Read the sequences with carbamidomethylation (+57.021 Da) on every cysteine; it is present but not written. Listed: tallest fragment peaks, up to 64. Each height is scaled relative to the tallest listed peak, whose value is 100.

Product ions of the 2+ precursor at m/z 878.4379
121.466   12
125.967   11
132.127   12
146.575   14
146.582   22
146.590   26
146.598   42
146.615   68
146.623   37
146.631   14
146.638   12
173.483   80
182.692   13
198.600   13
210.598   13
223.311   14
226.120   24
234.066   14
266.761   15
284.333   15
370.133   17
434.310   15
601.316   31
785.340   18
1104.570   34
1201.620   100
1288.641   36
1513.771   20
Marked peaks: y11 (1201.62) | y12 (1288.64) | y10 (1104.57) | y11++ (601.32) | y14 (1513.77)
Proposed sequence: QNPQSPPQDSSVTSKR
Conf.: highly likely, 90%
Elemental formula: C71H118N24O28
Explained intensity: 30%
Backbone bonds with an ion: 4 of 15
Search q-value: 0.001
Organism: Homo sapiens
Observed mass: 1754.861 Da
Residues the ladder does not order: Q1-N2, P3-Q4, P7-R16

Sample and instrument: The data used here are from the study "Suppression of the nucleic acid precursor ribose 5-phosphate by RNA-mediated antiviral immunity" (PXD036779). The sample analysed here came from Homo sapiens. Conditions of this sample: strain: HEK293 (PKR suppressed); material: cells; time: 48 h after transfection; extract: GFP-Trap pull-down, tryptic digest. Proteolytic enzyme: trypsin. Tandem mass spectra were obtained on Orbitrap Fusion.